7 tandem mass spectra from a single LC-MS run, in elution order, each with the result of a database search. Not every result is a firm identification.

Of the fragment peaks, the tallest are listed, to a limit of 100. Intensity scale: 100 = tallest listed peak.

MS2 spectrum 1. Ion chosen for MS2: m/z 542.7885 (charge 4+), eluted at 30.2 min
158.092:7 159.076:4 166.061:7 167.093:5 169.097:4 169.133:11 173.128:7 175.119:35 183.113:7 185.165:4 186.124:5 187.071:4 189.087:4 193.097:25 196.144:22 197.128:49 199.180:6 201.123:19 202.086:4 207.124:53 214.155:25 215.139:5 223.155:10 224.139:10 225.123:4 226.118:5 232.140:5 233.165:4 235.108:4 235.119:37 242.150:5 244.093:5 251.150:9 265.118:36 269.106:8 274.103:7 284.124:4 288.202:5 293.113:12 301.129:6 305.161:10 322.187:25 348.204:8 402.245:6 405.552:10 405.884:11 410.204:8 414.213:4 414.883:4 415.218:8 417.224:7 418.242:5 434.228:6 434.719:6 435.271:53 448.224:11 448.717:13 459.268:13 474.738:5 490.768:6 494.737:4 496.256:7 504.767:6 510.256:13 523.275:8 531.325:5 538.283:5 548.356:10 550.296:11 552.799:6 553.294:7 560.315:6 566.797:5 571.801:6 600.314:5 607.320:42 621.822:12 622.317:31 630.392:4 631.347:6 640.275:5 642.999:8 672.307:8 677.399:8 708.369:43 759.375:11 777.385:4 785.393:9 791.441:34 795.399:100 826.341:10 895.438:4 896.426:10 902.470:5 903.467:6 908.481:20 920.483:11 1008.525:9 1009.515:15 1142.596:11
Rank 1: HMIEEADMGPVKVVATGGLGR with an M+1 precursor (prob. 0.70)
Labelled peaks: 158.092 y1-17, 175.119 y1, 232.140 y2, 269.106 b2, 402.245 y4, 459.268 y5, 560.315 y6, 631.347 y7, 640.275 b5, 795.399 b15-18(2+), 826.341 b7

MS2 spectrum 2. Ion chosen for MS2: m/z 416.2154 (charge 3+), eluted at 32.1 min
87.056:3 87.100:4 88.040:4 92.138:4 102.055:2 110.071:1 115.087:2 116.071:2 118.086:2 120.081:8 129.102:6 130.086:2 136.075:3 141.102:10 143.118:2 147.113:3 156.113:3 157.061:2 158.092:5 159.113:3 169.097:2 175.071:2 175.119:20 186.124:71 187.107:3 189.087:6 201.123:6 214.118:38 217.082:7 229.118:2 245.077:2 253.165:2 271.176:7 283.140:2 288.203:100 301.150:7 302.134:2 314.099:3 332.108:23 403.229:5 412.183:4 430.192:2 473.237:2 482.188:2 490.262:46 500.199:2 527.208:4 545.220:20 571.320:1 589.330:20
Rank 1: (+57.02)-GVSEDIVSDLR (prob. 0.70)
Labelled peaks: 87.056 a1, 88.040 imm(D), 102.055 imm(E), 158.092 y1-17, 159.113 internal VS-28, 169.097 internal VS-18, 175.119 y1, 186.124 a2, 187.107 internal VS, 189.087 internal SE-28, 201.123 internal DI-28, 214.118 b2, 217.082 internal SE, 229.118 internal DI, 245.077 internal ED, 271.176 y2-17, 283.140 b3-18, 288.203 y2, 301.150 b3, 302.134 internal VSD, 314.099 internal SED-18, 332.108 internal SED, 403.229 y3, 412.183 b4-18, 430.192 b4, 473.237 y4-17, 490.262 y4, 527.208 b5-18, 545.220 b5, 571.320 y5-18, 589.330 y5

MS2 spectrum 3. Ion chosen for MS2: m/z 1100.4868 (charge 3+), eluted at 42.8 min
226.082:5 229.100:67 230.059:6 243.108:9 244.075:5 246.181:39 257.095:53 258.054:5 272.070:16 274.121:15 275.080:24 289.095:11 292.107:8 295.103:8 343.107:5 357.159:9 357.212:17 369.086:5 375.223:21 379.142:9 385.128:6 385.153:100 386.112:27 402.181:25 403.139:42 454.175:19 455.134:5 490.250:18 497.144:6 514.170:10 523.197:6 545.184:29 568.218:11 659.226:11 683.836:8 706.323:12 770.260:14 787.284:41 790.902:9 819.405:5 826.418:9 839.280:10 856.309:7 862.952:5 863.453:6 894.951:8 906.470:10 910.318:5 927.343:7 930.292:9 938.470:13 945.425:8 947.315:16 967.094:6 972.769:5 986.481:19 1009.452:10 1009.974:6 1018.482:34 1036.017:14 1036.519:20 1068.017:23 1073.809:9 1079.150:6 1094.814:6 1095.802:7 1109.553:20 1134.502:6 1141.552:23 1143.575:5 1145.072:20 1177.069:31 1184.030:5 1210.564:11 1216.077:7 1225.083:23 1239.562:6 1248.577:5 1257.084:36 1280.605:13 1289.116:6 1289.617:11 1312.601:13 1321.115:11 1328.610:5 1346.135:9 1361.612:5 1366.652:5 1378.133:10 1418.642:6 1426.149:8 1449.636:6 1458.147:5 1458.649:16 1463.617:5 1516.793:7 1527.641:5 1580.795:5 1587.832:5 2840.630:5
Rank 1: C(+39.99)IQC(+57.02)NQC(+57.02)AFVC(+57.02)SHATIRPFM(+15.99)LSEDEVK (prob. 0.75)
Labelled peaks: 229.100 a2, 243.108 internal NQ, 246.181 y2, 257.095 b2, 275.080 internal C(+57.02)N, 289.095 internal QC(+57.02), 357.159 a3, 357.212 y3-18, 375.223 y3, 379.142 internal C(+57.02)AF, 385.128 internal C(+57.02)SH, 385.153 b3, 402.181 internal IQC(+57.02), 403.139 internal QC(+57.02)N, 490.250 y4, 545.184 b4, 659.226 b5, 683.836 y11(2+), 706.323 y6, 770.260 b6-17, 787.284 b6, 790.902 y13(2+), 819.405 y7, 826.418 y14(2+), 862.952 y15-64(2+), 863.453 y15-64(2+) iso1, 894.951 y15(2+), 906.470 y16-64(2+), 930.292 b7-17, 938.470 y16(2+), 947.315 b7, 986.481 y17-64(2+), 1009.974 y17-17(2+), 1018.482 y17(2+), 1036.017 y18-64(2+), 1036.519 y18-64(2+) iso1, 1068.017 y18(2+), 1079.150 p-64(3+), 1094.814 p-17(3+), 1109.553 y19-64(2+), 1141.552 y19(2+), 1145.072 y20-64(2+), 1177.069 y20(2+), 1210.564 y10, 1225.083 y21-64(2+), 1248.577 y21-17(2+), 1257.084 y21(2+), 1289.116 y22-64(2+), 1289.617 y22-64(2+) iso1, 1312.601 y22-17(2+), 1321.115 y22(2+), 1346.135 y23-64(2+), 1378.133 y23(2+), 1426.149 y24-64(2+), 1449.636 y24-17(2+), 1458.147 y24(2+), 1458.649 y24(2+) iso1, 1516.793 y13-64, 1527.641 b25(2+), 1580.795 y13, 1587.832 y14-64

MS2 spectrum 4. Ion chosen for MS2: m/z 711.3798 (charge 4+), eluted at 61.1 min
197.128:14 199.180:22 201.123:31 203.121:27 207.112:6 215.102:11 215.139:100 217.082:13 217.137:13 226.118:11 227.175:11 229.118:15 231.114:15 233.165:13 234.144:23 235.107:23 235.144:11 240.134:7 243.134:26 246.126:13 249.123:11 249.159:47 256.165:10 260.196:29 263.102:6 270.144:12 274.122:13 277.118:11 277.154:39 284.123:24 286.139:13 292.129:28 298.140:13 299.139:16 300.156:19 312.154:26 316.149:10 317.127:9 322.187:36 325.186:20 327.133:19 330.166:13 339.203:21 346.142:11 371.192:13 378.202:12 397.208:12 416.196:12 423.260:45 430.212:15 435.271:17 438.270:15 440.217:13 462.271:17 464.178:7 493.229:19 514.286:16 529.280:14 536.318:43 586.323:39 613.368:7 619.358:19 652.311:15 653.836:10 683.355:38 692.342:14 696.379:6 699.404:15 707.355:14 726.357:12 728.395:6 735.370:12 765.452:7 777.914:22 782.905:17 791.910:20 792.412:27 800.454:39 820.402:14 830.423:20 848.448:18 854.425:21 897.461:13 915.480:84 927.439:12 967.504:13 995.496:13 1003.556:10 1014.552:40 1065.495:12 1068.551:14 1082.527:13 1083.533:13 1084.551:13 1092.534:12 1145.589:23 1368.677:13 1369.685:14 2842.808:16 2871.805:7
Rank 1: TILERDKFESSIYIMVDTLYYLK with an M+2 precursor (prob. 0.99)
Labelled peaks: 197.128 b2-18, 215.139 b2, 260.196 y2, 298.140 internal VDT-18, 312.154 internal DTL-18, 316.149 internal VDT, 330.166 internal DTL, 346.142 internal MVD, 378.202 b9(3+), 423.260 y3, 440.217 internal LYY, 493.229 internal DTLY, 586.323 y4, 613.368 b5, 653.836 b11(2+), 699.404 y5, 728.395 b6, 782.905 b13-18(2+), 791.910 b13(2+), 792.412 b13(2+) iso1, 800.454 y6, 848.448 b14(2+), 897.461 y7-18, 915.480 y7, 1003.556 b8, 1014.552 y8, 1145.589 y9

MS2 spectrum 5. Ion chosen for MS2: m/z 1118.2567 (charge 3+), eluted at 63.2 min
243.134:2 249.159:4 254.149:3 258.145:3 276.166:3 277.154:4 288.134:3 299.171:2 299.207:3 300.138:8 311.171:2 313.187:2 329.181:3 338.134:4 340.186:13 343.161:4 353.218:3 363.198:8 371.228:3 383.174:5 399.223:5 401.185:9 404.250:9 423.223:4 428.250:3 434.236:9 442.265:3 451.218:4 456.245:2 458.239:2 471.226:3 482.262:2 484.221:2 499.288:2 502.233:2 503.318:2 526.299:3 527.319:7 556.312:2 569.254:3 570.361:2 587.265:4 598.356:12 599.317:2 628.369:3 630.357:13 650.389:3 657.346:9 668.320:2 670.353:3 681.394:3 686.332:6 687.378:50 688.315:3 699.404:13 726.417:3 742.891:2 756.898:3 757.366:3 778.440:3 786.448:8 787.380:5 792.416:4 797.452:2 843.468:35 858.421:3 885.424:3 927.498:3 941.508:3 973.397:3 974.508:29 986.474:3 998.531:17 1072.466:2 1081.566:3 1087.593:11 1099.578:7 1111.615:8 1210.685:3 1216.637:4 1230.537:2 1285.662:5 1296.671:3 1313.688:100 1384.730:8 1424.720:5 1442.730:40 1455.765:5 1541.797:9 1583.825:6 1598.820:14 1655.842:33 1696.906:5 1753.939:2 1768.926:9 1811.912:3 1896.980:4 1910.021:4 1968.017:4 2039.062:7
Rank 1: AKELGVTPMATWVAGALGGVEPEIMGVGPVASTR with an M+1 precursor (prob. 0.99)
Labelled peaks: 243.134 internal EL, 254.149 internal VGP, 258.145 internal KE, 276.166 y2, 288.134 internal TW, 299.171 internal VAGA, 300.138 internal PMA, 311.171 b3-18, 313.187 internal AGAL, 329.181 b3, 340.186 internal PEI, 343.161 internal GGVE, 353.218 internal VGPV, 363.198 y3, 371.228 internal KEL, 399.223 internal ELGV, 401.185 internal TPMA, 428.250 internal KELG, 434.236 y4, 442.265 b4, 456.245 internal PVAST, 458.239 internal ATWV, 471.226 internal PEIM, 482.262 b5-17, 499.288 b5, 570.361 a6, 587.265 internal PMATW, 598.356 b6, 630.357 y6, 657.346 y13(2+), 670.353 y7-17, 681.394 b7-18, 686.332 internal PMATWV, 687.378 y7, 699.404 b7, 756.898 b15(2+), 778.440 b8-18, 786.448 y8, 792.416 b16(2+), 843.468 y9, 927.498 b9, 974.508 y10, 998.531 b10, 1081.566 b11-18, 1087.593 y11, 1099.578 b11, 1216.637 y12, 1285.662 b12, 1296.671 y13-17, 1313.688 y13, 1384.730 b13, 1424.720 y14-18, 1442.730 y14, 1455.765 b14, 1541.797 y15, 1583.825 b16, 1598.820 y16, 1655.842 y17, 1696.906 b17, 1753.939 b18, 1768.926 y18, 1896.980 y20, 1910.021 b20, 1968.017 y21, 2039.062 b21

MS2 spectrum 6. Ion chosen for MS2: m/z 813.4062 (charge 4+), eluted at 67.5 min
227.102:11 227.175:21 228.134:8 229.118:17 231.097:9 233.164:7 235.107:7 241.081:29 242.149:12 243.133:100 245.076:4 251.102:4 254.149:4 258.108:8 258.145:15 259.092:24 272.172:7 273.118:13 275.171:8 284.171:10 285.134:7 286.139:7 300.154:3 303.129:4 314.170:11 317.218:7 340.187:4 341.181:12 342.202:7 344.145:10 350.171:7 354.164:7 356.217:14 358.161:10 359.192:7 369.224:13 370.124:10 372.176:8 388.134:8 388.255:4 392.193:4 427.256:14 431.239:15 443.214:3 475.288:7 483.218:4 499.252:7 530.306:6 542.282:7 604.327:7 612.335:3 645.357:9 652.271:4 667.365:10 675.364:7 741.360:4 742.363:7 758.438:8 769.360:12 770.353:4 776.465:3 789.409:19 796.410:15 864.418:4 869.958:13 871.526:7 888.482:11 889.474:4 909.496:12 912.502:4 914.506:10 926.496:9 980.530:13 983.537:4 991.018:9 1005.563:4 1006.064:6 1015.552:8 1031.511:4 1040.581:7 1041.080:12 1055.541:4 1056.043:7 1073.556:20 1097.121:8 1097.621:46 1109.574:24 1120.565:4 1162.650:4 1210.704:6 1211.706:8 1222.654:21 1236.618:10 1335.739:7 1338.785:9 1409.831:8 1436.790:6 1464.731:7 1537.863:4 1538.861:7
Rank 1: SQGFSYVLEEEELSNTTLLEAIEHVFHK with an M+1 precursor (prob. 0.99)
Labelled peaks: 273.118 b3, 284.171 y2, 303.129 internal SNT, 314.170 internal LEA, 342.202 internal VLE, 350.171 internal SYV, 354.164 internal LEE-18, 356.217 internal LLE, 370.124 internal EEE-18, 372.176 internal LEE, 388.134 internal EEE, 427.256 internal LLEA, 431.239 y3, 443.214 internal EAIE, 530.306 y4, 652.271 b6-18, 667.365 y5, 796.410 y6, 864.418 b8-18, 869.958 y15(2+), 909.496 y7, 926.496 y16(2+), 980.530 y8, 991.018 y17(2+), 1055.541 y18(2+), 1056.043 y18(2+) iso1, 1109.574 y9, 1222.654 y10, 1335.739 y11, 1436.790 y12

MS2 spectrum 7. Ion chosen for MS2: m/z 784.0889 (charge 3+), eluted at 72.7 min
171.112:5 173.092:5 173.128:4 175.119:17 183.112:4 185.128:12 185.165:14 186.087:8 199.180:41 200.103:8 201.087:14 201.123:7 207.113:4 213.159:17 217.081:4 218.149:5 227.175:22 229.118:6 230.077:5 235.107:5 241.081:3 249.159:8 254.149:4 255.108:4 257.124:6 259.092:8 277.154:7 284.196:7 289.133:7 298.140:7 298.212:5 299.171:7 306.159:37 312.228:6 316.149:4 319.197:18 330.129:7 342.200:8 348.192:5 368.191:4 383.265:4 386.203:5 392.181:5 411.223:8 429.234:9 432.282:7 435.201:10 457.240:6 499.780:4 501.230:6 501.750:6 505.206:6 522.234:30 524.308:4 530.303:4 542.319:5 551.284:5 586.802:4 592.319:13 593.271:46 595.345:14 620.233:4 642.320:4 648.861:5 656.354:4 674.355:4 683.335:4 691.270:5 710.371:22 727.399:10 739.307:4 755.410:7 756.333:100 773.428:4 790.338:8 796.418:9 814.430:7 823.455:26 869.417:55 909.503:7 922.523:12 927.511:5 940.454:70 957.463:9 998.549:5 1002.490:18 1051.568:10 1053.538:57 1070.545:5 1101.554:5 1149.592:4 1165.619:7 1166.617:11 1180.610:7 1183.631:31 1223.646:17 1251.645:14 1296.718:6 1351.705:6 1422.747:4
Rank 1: LIDSLNASLAQGILAIYASEMR with an M+1 precursor (prob. 0.99)
Labelled peaks: 171.112 internal GI, 173.128 internal SL-28, 175.119 y1, 183.112 internal SL-18, 185.128 internal LA, 186.087 internal NA, 199.180 a2, 200.103 internal AQ, 201.123 internal SL, 207.113 internal YA-28, 217.081 internal SE, 227.175 b2, 229.118 internal ID, 235.107 internal YA, 249.159 internal IY-28, 257.124 internal AQG, 277.154 internal IY, 284.196 internal GIL, 289.133 y2-17, 298.140 internal IDS-18, 298.212 internal ILA, 299.171 internal LNA, 306.159 y2, 316.149 internal IDS, 342.200 b3, 348.192 internal AIY, 386.203 internal SLNA, 411.223 b4-18, 429.234 b4, 435.201 y3, 505.206 y4-17, 522.234 y4, 524.308 b5-18, 542.319 b5, 593.271 y5, 656.354 b6, 710.371 b7-17, 727.399 b7, 739.307 y6-17, 756.333 y6, 796.418 b8-18, 814.430 b8, 869.417 y7, 909.503 b9-18, 927.511 b9, 940.454 y8, 998.549 b10, 1053.538 y9, 1149.592 y10-17, 1165.619 b12-18, 1166.617 y10, 1183.631 b12, 1223.646 y11, 1296.718 b13, 1351.705 y12, 1422.747 y13

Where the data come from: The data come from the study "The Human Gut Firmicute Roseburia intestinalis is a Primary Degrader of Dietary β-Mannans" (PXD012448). Species sampled: Roseburia intestinalis L1-82. Recorded for this sample: strain: L1-82; genome: PRJNA30005; medium: YCFA with 0.5% glucose; time: mid-exponential phase. The digesting enzyme was trypsin. Tandem mass spectra were obtained on Q Exactive by means of HCD fragmentation.